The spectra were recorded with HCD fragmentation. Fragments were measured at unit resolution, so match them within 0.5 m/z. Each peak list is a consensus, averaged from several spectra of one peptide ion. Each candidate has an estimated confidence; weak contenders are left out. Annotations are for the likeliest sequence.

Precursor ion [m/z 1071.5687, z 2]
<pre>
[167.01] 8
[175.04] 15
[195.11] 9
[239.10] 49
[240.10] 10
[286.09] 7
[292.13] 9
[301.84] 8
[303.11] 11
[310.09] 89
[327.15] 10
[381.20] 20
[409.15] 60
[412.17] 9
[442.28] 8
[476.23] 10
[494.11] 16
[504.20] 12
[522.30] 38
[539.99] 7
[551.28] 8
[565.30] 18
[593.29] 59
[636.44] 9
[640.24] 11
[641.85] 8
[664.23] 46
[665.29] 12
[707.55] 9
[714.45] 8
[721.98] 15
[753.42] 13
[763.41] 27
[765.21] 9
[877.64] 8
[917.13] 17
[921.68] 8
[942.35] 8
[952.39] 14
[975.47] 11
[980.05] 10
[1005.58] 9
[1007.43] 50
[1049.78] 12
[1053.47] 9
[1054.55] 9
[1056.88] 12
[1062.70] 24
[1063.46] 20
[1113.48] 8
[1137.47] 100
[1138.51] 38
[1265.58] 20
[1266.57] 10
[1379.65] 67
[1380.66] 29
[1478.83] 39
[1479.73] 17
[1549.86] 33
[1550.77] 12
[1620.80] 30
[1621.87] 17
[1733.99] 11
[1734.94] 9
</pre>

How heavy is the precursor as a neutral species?
2141.123 Da. Working: subtract the proton mass 1.00728 from the m/z, then multiply by 2.

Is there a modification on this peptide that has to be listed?
No reportable modification.

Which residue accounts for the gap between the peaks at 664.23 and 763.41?
They sit 99.18 apart, and that matches valine (V) (residue mass 99.07).

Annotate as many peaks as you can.
175.04 (y(1)); 239.10 (b(2)); 286.09 (y(2)-NH3); 292.13 (b(3)-H2O); 303.11 (y(2)); 310.09 (b(3)); 381.20 (a(4)); 409.15 (b(4)); 504.20 (b(5)-H2O); 522.30 (b(5)); 565.30 (a(6)); 593.29 (b(6)); 640.24 (y(5)); 664.23 (b(7)); 665.29 (b(7) M+1); 753.42 (y(6)); 763.41 (b(8)); 877.64 (b(9)); 917.13 (y(17)++); 952.39 (y(8)-NH3 or y(18)++); 1005.58 (b(10)); 1062.70 (p-H2O++); 1137.47 (y(10)); 1138.51 (y(10) M+1); 1265.58 (y(11)); 1266.57 (y(11) M+1); 1379.65 (y(12)); 1380.66 (y(12) M+1); 1478.83 (y(13)); 1479.73 (y(13) M+1); 1549.86 (y(14)); 1550.77 (y(14) M+1); 1620.80 (y(15)); 1621.87 (y(15) M+1); 1733.99 (y(16)); 1734.94 (y(16) M+1)

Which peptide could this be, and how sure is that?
{"THAVLAAVNKPASELSSYQR": "confident, 99%"}

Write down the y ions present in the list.
y1, y2, y5, y6, y10, y11, y12, y13, y14, y15, y16 and y17.

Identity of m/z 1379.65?
Identity of m/z 1379.65: y(12) - the last 12 residues (NKPASELSSYQR), charge 1+.